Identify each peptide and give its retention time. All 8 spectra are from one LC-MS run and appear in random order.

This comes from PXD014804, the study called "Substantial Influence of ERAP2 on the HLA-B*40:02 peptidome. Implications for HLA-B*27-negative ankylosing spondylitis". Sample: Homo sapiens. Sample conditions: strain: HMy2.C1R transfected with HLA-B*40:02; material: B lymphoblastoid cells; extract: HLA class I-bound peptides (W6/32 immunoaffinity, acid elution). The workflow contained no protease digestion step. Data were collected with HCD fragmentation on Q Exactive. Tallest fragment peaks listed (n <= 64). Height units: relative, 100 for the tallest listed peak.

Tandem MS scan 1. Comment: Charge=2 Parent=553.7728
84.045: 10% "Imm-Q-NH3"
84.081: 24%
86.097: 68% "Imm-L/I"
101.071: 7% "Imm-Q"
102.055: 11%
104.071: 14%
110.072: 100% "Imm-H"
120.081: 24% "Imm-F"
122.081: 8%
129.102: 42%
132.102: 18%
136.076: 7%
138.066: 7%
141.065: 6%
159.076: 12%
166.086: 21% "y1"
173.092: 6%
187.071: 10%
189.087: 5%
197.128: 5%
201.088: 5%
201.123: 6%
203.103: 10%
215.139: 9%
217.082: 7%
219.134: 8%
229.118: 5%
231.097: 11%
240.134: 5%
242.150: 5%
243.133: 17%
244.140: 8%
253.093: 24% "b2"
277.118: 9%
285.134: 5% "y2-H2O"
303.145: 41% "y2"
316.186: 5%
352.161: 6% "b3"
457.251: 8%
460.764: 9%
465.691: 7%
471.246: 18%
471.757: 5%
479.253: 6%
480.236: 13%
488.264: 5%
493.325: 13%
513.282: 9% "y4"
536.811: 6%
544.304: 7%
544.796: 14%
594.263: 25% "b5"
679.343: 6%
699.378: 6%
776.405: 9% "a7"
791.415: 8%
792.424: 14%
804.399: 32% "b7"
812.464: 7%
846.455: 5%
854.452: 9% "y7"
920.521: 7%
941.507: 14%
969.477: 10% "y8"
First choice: HDVQNPLHF
Estimated confidence: 0.99
Recorded at 58.4 min

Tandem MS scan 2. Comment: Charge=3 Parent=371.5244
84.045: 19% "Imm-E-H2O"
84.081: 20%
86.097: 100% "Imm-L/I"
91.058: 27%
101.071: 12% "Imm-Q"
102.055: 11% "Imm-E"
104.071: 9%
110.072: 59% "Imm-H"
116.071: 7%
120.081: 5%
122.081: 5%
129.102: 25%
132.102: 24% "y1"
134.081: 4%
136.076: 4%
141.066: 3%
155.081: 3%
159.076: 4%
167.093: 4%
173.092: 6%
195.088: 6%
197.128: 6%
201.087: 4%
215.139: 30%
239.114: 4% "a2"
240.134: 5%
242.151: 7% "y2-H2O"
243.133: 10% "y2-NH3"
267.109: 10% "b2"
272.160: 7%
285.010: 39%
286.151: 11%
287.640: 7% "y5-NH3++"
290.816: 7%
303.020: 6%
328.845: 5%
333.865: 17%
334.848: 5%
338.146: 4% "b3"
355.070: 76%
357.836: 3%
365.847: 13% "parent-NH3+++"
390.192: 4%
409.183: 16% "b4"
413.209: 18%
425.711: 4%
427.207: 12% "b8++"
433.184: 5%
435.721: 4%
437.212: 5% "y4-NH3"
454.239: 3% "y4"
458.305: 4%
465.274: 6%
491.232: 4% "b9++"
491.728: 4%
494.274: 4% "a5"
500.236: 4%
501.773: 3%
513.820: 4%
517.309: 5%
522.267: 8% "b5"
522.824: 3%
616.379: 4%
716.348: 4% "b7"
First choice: HEAAIHGHQL
Estimated confidence: 0.99
Recorded at 27.2 min

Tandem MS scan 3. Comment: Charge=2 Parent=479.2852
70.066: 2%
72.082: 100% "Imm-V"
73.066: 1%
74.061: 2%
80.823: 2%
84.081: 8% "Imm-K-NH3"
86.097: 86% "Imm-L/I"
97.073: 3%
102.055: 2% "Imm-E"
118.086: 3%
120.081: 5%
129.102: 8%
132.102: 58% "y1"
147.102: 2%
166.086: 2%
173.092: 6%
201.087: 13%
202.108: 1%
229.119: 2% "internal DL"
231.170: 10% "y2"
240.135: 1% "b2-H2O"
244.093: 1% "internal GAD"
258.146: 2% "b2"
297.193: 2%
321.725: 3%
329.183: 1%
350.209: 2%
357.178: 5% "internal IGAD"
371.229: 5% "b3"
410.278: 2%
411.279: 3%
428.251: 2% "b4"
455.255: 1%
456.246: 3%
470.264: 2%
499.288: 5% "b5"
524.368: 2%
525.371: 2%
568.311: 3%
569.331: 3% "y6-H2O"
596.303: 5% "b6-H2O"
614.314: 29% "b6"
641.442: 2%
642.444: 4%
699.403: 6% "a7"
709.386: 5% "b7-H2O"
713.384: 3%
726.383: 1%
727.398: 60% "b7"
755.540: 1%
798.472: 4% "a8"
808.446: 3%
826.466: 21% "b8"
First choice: KEIGADLVL
Estimated confidence: 0.99
Recorded at 72.8 min

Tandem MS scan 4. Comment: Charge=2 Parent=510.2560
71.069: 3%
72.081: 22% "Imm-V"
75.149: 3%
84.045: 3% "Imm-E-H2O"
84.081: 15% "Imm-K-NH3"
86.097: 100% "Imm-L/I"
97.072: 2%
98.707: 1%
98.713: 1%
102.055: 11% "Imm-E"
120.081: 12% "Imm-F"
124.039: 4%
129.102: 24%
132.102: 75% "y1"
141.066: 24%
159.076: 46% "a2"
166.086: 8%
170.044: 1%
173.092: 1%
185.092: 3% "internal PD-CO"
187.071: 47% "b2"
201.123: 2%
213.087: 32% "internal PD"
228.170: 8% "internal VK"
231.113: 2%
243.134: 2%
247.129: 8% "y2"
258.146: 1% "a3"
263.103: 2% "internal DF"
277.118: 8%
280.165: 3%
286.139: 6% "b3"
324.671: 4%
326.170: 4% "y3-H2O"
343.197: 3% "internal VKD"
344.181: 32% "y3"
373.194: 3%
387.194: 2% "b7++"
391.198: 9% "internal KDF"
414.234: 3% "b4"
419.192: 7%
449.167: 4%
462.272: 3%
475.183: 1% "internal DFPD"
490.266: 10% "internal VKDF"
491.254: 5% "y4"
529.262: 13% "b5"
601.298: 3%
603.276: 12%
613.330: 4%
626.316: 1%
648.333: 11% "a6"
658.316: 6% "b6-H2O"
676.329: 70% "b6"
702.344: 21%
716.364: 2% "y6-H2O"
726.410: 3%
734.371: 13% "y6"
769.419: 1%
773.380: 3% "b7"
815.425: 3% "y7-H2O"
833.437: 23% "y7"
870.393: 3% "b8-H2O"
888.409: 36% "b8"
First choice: GEVKDFPDL
Estimated confidence: 0.99
Recorded at 70.1 min

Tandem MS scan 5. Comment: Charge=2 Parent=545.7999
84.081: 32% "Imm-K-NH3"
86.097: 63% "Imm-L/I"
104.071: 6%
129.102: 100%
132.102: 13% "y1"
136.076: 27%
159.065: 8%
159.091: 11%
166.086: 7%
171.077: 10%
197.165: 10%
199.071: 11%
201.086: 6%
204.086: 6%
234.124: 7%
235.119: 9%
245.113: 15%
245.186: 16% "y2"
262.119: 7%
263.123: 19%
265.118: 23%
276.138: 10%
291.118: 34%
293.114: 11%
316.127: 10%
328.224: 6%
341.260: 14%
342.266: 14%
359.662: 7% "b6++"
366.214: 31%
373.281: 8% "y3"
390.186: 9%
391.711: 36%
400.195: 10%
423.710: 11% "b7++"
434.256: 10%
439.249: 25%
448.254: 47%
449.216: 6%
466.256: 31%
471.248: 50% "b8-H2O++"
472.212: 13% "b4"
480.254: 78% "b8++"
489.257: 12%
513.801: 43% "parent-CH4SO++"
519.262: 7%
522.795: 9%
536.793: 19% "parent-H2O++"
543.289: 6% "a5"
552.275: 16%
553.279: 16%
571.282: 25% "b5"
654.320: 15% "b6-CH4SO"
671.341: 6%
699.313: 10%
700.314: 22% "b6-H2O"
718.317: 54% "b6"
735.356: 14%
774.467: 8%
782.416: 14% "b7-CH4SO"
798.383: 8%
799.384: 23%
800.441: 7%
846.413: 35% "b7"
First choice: REGEVM[+15.9949]KLL
Estimated confidence: 0.98
Recorded at 44.7 min

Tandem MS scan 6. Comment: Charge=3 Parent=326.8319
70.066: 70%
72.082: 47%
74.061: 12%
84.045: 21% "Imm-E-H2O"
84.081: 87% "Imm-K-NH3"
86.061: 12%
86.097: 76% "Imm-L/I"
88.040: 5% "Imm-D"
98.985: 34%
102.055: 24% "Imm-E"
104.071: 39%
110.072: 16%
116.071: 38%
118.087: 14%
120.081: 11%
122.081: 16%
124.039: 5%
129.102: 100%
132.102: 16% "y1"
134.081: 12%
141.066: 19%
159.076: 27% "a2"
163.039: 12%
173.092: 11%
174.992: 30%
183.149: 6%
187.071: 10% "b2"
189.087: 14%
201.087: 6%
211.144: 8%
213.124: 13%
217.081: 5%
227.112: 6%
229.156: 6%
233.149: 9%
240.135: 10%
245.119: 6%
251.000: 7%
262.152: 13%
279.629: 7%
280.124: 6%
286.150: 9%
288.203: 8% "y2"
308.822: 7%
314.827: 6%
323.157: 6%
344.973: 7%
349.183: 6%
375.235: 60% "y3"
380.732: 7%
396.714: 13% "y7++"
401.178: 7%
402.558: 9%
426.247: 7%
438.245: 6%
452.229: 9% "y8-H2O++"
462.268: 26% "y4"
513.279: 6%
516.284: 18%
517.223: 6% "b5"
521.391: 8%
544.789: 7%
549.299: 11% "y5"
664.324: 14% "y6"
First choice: GEKDSSSRL
Estimated confidence: 0.99
Recorded at 14.7 min

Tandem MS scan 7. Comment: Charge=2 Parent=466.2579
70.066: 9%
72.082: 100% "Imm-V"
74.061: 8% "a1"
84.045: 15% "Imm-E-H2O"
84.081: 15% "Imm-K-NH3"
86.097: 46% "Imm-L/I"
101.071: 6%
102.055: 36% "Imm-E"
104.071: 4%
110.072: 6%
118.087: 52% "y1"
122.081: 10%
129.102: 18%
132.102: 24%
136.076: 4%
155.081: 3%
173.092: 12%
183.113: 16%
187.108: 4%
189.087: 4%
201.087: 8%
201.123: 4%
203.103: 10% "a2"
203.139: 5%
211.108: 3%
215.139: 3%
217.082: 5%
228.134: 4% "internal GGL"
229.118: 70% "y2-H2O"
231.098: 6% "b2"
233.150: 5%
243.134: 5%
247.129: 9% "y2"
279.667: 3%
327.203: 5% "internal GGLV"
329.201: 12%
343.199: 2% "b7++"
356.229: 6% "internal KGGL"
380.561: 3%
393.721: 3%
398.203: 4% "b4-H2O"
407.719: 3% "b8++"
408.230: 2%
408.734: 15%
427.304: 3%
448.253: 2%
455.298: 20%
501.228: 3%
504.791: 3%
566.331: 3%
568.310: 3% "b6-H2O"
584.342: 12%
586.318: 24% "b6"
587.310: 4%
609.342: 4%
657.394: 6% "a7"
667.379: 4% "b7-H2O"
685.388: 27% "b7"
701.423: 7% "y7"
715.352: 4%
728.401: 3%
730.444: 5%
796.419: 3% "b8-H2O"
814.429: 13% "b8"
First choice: TEKGGLVEV
Estimated confidence: 0.99
Recorded at 45.1 min

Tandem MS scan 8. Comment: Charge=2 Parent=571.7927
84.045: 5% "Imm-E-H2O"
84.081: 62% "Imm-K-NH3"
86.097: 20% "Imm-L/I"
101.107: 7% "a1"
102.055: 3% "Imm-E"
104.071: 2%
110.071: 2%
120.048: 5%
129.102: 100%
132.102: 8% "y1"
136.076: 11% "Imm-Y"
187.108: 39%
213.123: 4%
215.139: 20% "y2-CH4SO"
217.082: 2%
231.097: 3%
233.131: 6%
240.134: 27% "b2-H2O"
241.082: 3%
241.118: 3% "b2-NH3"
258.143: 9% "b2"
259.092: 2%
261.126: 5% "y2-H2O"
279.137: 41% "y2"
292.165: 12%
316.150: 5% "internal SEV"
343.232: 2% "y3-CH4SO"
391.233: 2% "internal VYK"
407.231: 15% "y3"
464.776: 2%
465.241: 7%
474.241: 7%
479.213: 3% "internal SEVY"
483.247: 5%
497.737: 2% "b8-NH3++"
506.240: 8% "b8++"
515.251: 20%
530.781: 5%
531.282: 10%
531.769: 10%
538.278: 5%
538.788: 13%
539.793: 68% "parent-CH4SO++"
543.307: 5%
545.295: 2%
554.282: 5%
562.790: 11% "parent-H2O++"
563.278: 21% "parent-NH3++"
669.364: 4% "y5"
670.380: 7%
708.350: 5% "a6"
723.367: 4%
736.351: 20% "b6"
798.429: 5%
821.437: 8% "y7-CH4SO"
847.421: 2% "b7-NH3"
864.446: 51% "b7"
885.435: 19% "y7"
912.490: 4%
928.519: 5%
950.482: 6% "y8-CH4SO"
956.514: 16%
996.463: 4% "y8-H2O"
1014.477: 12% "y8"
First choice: KESEVYKM[+15.9949]L
Estimated confidence: 0.99
Recorded at 38.3 min